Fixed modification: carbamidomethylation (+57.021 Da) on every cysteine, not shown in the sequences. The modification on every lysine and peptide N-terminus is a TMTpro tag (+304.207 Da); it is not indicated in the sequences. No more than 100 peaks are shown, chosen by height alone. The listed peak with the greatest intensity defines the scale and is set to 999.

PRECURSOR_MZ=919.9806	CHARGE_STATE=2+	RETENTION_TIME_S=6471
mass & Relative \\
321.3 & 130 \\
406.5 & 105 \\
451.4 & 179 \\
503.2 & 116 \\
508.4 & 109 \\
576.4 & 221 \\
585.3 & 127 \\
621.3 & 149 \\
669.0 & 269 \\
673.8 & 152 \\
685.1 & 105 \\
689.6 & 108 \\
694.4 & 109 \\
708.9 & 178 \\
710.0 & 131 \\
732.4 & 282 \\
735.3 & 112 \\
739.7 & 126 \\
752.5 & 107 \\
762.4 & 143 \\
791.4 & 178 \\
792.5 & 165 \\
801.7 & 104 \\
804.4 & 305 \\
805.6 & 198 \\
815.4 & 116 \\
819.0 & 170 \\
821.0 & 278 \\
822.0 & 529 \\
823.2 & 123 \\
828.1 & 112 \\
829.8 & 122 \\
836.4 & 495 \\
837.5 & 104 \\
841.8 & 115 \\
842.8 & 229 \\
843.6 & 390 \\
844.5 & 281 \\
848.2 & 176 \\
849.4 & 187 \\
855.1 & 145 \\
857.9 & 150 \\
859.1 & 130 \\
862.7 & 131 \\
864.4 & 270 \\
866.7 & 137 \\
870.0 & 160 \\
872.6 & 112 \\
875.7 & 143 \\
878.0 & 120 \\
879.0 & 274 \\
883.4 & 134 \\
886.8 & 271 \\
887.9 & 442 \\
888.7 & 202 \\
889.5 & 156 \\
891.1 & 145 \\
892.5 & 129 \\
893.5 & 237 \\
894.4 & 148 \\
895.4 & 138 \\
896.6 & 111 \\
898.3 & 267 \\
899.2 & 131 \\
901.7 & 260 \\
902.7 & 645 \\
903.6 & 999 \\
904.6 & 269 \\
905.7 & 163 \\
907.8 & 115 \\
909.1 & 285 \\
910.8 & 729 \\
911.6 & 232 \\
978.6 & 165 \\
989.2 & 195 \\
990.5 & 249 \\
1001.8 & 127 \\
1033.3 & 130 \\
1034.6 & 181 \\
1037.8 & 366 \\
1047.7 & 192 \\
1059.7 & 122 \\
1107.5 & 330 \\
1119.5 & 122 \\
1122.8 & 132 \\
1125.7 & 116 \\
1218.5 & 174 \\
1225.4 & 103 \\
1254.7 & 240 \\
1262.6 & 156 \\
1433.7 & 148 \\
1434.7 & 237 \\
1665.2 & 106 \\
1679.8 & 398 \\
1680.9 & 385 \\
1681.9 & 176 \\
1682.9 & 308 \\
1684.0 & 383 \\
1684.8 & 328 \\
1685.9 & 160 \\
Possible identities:
1) TTNVEEEFPELAR 90%
Elemental formula: C74[13C]7H128N18[15N]2O28
Theoretical neutral mass: 1837.9382 Da
Matched intensity: 14%
Bond coverage: 7 of 12
Protein match: Glycerophosphodiester phosphodiesterase domain-containing protein 5 (GDPD5, Q8WTR4)
Location: 282-294
Measured neutral mass: 1837.947 Da
Assignments:
* 910.8 = p-H2O++
* 1107.5 = b7
* 732.4 = y6
* 990.5 = y8
* 1254.7 = b8
* 849.4 = b5
* 1218.5 = y10
* 978.6 = b6
* 621.3 = b3
* 1433.7 = y12
* 585.3 = y5
* 1119.5 = y9

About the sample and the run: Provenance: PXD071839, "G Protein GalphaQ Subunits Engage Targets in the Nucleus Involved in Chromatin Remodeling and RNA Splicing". Derived from Homo sapiens. Conditions of this sample: strain: HEK293A; material: cells; extract: streptavidin pulldown of biotinylated proteins; multiplexed conditions: Galphaq(Q209L)-TurboID, Galphaq(wild type)-TurboID, TurboID-CaaX control. The digest was prepared with trypsin. Data were collected with CID fragmentation on Orbitrap Fusion. Fragment m/z values are accurate only to about 0.5.